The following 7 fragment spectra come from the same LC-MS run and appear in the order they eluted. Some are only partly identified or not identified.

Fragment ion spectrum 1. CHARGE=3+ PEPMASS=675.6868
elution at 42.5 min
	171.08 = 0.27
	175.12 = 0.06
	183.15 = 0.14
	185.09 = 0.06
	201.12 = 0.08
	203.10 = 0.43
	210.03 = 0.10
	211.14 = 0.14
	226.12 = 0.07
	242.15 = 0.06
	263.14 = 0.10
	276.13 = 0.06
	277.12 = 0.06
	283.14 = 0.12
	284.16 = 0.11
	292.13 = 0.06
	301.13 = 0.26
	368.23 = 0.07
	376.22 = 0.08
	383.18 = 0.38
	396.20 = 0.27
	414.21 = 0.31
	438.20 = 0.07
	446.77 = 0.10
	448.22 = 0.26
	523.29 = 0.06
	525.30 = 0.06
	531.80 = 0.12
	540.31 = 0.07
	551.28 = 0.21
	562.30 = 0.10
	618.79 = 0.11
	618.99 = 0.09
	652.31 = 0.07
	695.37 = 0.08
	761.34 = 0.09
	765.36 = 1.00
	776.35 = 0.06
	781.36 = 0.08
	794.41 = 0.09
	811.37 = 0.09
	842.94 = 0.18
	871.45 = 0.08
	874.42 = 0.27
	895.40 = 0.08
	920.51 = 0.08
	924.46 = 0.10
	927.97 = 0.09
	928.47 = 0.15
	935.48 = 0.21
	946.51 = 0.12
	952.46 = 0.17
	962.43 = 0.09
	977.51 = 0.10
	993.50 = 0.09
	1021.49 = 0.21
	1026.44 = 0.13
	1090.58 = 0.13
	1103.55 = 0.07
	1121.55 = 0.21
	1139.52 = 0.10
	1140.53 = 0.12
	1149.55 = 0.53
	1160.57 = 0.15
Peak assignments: 448.22 is y4 | 652.31 is y6 +GF | 765.36 is y7 +P[Oxidation] | 383.18 is y7++ | 1103.55 is y11 | 1160.57 is y12 +G | 842.94 is y17++ | 871.45 is y18++ +G | 927.97 is y19++ +P[Oxidation] | 618.99 is y19+++ | 284.16 is b3 +GLP[Oxidation] | 1090.58 is b12 | 226.12 is GPA internal | 242.15 is AGI internal | 283.14 is GPAG internal | 525.30 is P[Oxidation]P[Oxidation]GIK internal | 928.47 is y19++ M+1
Call: GLP[Oxidation]GP[Oxidation]P[Oxidation]GIKGPAGIP[Oxidation]GFP[Oxidation]GMK [unlikely, 25%]; GLP[Oxidation]GP[Oxidation]P[Oxidation]GIKGPAGIP[Oxidation]GFPGM[Oxidation]K [unlikely, 10%]
Measured neutral mass: 2024.039 Da

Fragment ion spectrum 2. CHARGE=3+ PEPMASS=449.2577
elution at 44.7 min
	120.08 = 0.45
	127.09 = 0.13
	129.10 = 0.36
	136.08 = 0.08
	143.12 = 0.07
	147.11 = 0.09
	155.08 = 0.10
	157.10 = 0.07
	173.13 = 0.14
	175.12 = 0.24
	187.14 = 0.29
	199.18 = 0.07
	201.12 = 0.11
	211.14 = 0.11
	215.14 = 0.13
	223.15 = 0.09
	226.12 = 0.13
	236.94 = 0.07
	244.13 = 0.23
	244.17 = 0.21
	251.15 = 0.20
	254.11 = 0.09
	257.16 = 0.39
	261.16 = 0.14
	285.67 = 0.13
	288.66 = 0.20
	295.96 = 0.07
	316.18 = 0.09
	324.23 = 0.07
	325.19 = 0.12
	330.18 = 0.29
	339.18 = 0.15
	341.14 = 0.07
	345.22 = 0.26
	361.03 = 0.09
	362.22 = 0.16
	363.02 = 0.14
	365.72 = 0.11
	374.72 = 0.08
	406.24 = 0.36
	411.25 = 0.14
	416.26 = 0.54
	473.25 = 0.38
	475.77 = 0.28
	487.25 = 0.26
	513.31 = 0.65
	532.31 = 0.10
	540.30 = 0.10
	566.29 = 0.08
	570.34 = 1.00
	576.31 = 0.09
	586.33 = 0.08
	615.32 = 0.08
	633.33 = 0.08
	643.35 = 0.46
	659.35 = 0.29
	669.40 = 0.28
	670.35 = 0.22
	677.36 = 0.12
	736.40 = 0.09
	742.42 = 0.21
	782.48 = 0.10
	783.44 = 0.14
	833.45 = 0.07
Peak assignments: 175.12 is y1 +R | 345.22 is y3 +GL | 416.26 is y4 +A | 513.31 is y5 +P | 257.16 is y5++ | 570.34 is y6 +G | 285.67 is y6++ | 833.45 is b9 | 586.33 is b13++ | 226.12 is GPA internal | 325.19 is GPLG internal
Call: PPGPLGKEGPAGLR [possible, 60%]
Measured neutral mass: 1344.751 Da

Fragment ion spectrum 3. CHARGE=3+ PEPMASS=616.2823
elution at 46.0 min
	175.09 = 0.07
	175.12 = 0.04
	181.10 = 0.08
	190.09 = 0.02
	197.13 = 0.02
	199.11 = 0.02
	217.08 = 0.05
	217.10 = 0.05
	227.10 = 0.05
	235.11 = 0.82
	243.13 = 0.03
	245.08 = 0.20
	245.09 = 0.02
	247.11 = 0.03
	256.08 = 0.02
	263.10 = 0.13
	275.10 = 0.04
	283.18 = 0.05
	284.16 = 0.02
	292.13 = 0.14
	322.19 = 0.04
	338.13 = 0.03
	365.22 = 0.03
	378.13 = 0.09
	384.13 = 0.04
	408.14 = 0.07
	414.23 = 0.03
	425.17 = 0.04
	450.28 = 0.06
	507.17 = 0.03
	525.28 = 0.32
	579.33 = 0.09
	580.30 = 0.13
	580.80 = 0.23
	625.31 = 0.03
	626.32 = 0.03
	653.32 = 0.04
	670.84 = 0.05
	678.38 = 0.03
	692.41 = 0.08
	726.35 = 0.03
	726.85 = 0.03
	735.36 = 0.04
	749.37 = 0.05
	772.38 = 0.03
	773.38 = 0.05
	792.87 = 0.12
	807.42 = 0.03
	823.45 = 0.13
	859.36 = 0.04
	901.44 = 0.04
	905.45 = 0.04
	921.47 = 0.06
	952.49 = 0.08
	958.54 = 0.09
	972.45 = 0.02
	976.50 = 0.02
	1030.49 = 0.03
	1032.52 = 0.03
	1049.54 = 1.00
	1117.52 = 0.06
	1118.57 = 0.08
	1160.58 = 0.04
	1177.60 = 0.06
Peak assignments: 175.12 is y1 +R | 322.19 is y2 +F | 450.28 is y3 +K | 579.33 is y4 +E | 692.41 is y5 +L | 823.45 is y6 +M | 952.49 is y7 +E | 1049.54 is y8 +P | 525.28 is y8++ | 1177.60 is y9 +Q | 670.84 is y10++ +Y | 735.36 is y11++ +E | 792.87 is y12++ +D | 263.10 is b2 +DF | 378.13 is b3 +D | 507.17 is b4 +E | 1032.52 is y8-NH3 | 1160.58 is y9-NH3 | 580.30 is y9-H2O++ | 580.80 is y9-NH3++ | 726.35 is y11-H2O++ | 245.09 is b2-H2O | 235.11 is a2 | 199.11 is PE-CO internal | 217.08 is DE-CO internal | 227.10 is PE internal | 243.13 is LE internal | 245.08 is DE internal | 292.13 is YQ internal | 408.14 is DEY internal | 726.85 is y11-H2O++ M+1
Call: DFDEYQPEMLEKFR [confident, 99%]
Cleavages seen: 12 of 13 | Protein match: Collagen alpha-3(VI) chain (COL6A3, P12111) | Organism: Homo sapiens | Measured neutral mass: 1845.825 Da

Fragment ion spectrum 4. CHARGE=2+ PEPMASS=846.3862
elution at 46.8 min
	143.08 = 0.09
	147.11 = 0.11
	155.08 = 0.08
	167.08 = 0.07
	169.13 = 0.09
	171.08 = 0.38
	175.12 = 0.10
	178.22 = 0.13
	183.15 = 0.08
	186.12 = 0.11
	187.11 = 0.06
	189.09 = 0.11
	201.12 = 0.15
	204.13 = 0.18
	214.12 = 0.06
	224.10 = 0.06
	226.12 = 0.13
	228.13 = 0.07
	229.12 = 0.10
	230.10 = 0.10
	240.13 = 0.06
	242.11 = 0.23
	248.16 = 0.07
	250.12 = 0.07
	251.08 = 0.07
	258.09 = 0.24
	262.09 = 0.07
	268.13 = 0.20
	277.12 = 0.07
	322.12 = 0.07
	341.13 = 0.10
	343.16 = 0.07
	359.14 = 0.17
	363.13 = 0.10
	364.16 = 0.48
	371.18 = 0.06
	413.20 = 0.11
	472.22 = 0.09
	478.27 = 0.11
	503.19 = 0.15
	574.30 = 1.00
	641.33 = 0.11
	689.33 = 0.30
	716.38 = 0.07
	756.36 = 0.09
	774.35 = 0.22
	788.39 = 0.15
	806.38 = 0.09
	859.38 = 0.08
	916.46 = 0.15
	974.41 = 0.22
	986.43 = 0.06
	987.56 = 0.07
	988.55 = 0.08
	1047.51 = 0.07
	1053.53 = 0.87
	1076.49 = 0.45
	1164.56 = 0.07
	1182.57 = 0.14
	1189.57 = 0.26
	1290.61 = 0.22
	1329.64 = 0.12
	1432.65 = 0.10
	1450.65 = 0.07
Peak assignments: 147.11 is y1 +K | 248.16 is y2 +T | 478.27 is y4 +MV | 641.33 is y5 +Y | 756.36 is y6 +D | 1053.53 is y9 +PSL | 1182.57 is y10 +E | 1329.64 is y11 +F | 1432.65 is y12 +C | 189.09 is b2 +TS | 363.13 is b4 +AC | 1164.56 is y10-H2O | 171.08 is b2-H2O | 242.11 is b3-H2O | 262.09 is SAC internal | 322.12 is ACF internal | 413.20 is PSLD internal
Call: TSACFEPSLDYMVTK [confident, 99%]
Cleavages seen: 10 of 14 | Protein match: Carbamoyl-phosphate synthase [ammonia], mitochondrial (CPS1, P31327) | Organism: Homo sapiens | Measured neutral mass: 1690.758 Da

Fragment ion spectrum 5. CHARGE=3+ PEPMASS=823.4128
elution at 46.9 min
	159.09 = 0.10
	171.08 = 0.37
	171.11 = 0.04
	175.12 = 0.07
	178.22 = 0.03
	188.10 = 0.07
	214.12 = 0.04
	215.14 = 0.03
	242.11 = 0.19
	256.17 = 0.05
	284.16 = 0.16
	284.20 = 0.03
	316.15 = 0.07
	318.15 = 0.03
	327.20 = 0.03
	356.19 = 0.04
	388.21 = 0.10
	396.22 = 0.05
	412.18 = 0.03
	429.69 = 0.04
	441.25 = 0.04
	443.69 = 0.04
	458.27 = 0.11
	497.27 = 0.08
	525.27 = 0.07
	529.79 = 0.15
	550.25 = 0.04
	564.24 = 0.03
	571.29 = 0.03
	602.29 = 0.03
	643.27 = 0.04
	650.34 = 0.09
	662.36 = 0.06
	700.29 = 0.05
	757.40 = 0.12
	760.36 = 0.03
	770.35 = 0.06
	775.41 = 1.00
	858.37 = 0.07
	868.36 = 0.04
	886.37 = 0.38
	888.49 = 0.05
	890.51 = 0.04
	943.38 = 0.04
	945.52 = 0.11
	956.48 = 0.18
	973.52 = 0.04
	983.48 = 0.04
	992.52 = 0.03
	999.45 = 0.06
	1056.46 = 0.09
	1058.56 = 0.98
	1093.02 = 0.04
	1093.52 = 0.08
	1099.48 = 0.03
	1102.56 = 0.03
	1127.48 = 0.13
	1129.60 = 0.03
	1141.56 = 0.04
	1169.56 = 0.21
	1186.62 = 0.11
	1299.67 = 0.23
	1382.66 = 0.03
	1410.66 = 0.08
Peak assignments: 175.12 is y1 +R | 458.27 is y4 +P[Oxidation]GL | 662.36 is y6 +GF | 775.41 is y7 +P[Oxidation] | 388.21 is y7++ | 888.49 is y8 +L | 945.52 is y9 +G | 1058.56 is y10 +P[Oxidation] | 529.79 is y10++ | 1129.60 is y11 +A | 1186.62 is y12 +G | 1299.67 is y13 +P[Oxidation] | 650.34 is y13++ | 1093.02 is y22++ | 171.11 is b2 +IG | 284.20 is b3 +L | 983.48 is b11 | 1169.56 is b12 +W | 1410.66 is b15 +P[Oxidation]GA | 441.25 is y4-NH3 | 1141.56 is a12 | 171.08 is P[Oxidation]G internal | 242.11 is P[Oxidation]GA internal | 284.16 is GLP[Oxidation] internal | 318.15 is P[Oxidation]GF internal | 356.19 is P[Oxidation]GGK internal | 412.18 is P[Oxidation]GAP[Oxidation]G internal | 525.27 is P[Oxidation]GAP[Oxidation]GL internal | 159.09 is Imm-W | 1093.52 is y22++ M+1
Call: IGLP[Oxidation]GGKGDDGWP[Oxidation]GAP[Oxidation]GLP[Oxidation]GFP[Oxidation]GLR [likely, 65%]
Measured neutral mass: 2467.217 Da

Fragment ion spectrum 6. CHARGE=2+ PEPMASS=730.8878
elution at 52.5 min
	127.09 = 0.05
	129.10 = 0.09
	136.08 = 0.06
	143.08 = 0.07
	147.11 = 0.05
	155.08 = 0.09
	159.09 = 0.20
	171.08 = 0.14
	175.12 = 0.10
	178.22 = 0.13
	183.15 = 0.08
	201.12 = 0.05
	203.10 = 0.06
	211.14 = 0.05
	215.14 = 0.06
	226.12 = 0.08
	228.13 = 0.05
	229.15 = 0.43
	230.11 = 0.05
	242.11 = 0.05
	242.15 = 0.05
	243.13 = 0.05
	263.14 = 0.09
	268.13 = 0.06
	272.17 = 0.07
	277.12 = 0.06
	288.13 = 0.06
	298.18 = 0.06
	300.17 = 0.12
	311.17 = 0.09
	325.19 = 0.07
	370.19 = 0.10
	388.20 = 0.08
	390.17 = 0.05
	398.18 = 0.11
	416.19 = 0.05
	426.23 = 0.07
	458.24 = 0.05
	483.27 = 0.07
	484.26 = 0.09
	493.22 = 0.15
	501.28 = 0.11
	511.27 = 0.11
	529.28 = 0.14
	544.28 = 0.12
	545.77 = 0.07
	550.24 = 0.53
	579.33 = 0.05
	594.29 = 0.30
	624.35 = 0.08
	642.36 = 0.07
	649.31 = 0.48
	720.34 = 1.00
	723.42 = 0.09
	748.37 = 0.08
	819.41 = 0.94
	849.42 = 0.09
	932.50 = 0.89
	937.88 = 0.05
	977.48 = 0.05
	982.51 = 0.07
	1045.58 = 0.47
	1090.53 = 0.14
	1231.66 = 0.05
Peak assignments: 175.12 is y1 +R | 493.22 is y4 +SAC[Carbamidomethyl] | 550.24 is y5 +G | 649.31 is y6 +V | 720.34 is y7 +A | 819.41 is y8 +V | 932.50 is y9 +L | 1045.58 is y10 +L | 1231.66 is y11 +W | 230.11 is b3 +AGT | 416.19 is b4 +W | 529.28 is b5 +L | 642.36 is b6 +L | 458.24 is y9-NH3++ | 398.18 is b4-H2O | 511.27 is b5-H2O | 624.35 is b6-H2O | 723.42 is b7-H2O | 388.20 is a4 | 501.28 is a5 | 228.13 is AVG internal | 272.17 is WL-CO internal | 288.13 is TW internal | 300.17 is WL internal | 159.09 is Imm-W
Call: AGTWLLVAVGSAC[Carbamidomethyl]R [confident, 99%]
Cleavages seen: 9 of 13 | Protein match: Complement component C8 gamma chain (C8G, P07360) | Organism: Homo sapiens | Measured neutral mass: 1459.761 Da

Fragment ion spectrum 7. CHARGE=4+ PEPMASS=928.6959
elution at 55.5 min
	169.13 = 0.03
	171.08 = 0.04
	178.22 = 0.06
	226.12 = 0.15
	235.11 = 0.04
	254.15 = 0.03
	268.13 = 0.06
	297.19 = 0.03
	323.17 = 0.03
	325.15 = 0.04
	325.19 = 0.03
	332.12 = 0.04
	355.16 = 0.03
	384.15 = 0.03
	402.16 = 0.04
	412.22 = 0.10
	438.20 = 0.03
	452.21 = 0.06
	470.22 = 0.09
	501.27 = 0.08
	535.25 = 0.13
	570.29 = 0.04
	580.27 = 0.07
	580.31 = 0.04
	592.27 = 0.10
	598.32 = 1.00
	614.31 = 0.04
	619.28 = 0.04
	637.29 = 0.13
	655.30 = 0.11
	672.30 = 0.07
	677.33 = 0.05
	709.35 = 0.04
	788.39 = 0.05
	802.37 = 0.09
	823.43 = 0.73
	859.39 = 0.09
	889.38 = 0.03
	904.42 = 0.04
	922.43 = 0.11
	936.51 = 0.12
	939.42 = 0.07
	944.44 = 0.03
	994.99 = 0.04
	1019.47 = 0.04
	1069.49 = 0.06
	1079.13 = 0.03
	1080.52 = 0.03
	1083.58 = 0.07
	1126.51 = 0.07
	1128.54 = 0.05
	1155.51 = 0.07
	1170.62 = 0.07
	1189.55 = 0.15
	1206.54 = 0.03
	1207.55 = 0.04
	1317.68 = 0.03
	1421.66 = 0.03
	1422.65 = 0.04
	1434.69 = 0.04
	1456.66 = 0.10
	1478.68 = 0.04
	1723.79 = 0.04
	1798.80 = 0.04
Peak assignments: 501.27 is y4 | 598.32 is y5 +P | 823.43 is y7 +PQ | 412.22 is y7++ | 936.51 is y8 +L | 1083.58 is y9 +F | 1170.62 is y10 +S | 1317.68 is y11 +F | 994.99 is y18++ | 1128.54 is y21++ +P[Oxidation]PG | 402.16 is b5 | 655.30 is b8 +PVG | 922.43 is b11 +PP[Oxidation]G | 1019.47 is b12 +P | 1189.55 is b14 +P[Oxidation]G | 1456.66 is b17 +PP[Oxidation]G | 1723.79 is b20 +P[Oxidation]PG | 580.31 is y5-H2O | 709.35 is y6-NH3 | 384.15 is b5-H2O | 580.27 is b7-H2O | 637.29 is b8-H2O | 904.42 is b11-H2O | 171.08 is P[Oxidation]G internal | 226.12 is PQ internal | 235.11 is FS internal | 254.15 is GPV internal | 268.13 is GPP[Oxidation] internal | 323.17 is PQP internal | 325.15 is GPP[Oxidation]G internal | 325.19 is AGPV internal | 355.16 is PQE internal | 438.20 is P[Oxidation]GPP[Oxidation]G internal | 452.21 is PPQE internal | 535.25 is PP[Oxidation]GPP[Oxidation]G internal | 677.33 is PQPPQE internal
Call: TGDAGPVGPP[Oxidation]GPP[Oxidation]GPP[Oxidation]GP[Oxidation]PGPPSAGFDFSFLPQPPQEK [unlikely, 20%]; TGDAGPVGP[Oxidation]PGPP[Oxidation]GPP[Oxidation]GPP[Oxidation]GPPSAGFDFSFLPQPPQEK [unlikely, 20%]
Measured neutral mass: 3710.754 Da

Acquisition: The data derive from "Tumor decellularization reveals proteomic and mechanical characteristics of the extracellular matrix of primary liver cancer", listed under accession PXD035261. Taxon: Homo sapiens. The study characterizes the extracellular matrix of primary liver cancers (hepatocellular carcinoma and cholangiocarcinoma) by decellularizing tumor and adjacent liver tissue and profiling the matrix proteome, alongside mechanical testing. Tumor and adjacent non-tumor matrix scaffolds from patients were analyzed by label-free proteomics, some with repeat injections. Digested with trypsin. Fragmentation by HCD; spectra measured on Orbitrap Fusion Lumos.